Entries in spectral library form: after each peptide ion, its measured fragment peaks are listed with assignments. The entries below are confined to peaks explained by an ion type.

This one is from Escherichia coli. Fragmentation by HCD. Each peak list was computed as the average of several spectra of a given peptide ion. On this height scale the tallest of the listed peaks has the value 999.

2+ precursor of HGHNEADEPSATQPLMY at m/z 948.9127
(182.081; 80) [y1]
(183.149; 599) [PL-CO internal]
(185.092; 40) [PS internal]
(195.088; 59) [b2]
(211.144; 999) [PL internal]
(217.137; 39) [LM-CO internal]
(230.113; 91) [TQ internal]
(245.132; 82) [LM internal]
(313.121; 555) [y2]
(314.135; 64) [b3-H2O]
(339.203; 66) [QPL internal]
(342.184; 343) [PLM internal]
(523.258; 684) [y4]
(575.232; 105) [b5]
(614.753; 145) [b12-H2O++]
(646.269; 78) [b6]
(678.782; 116) [b13-H2O++]
(687.787; 121) [b13++]
(761.296; 316) [b7]
(862.343; 53) [a8]
(872.328; 61) [b8-H2O]
(890.338; 690) [b8]
(1074.421; 57) [b10]
(1127.448; 56) [b11-H2O]
(1145.461; 170) [b11]
(1228.498; 142) [b12-H2O]
(1246.508; 130) [b12]
(1356.555; 195) [b13-H2O]
(1374.567; 615) [b13]
How sure: 0.99

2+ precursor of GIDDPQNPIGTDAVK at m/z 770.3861
(129.102; 116) [y1-H2O]
(130.086; 75) [y1-NH3]
(143.118; 559) [a2]
(147.113; 177) [y1]
(198.124; 46) [PQ-CO internal]
(226.118; 322) [PQ internal]
(246.181; 52) [y2]
(286.140; 130) [b3]
(317.218; 64) [y3]
(345.142; 46) [GTDA internal]
(401.166; 99) [b4]
(432.244; 67) [y4]
(484.239; 61) [PIGTD internal]
(498.219; 43) [b5]
(533.292; 69) [y5]
(555.277; 35) [PIGTDA internal]
(561.794; 108) [y11-NH3++]
(570.305; 406) [y11++]
(590.314; 342) [y6]
(703.399; 66) [y7]
(723.296; 72) [b7-NH3]
(740.322; 88) [b7]
(782.436; 57) [y8-H2O]
(800.451; 999) [y8]
(897.471; 39) [y9-NH3]
(914.494; 437) [y9]
(1025.531; 71) [y10-NH3]
(1042.551; 76) [y10]
(1139.607; 385) [y11]
How sure: 0.99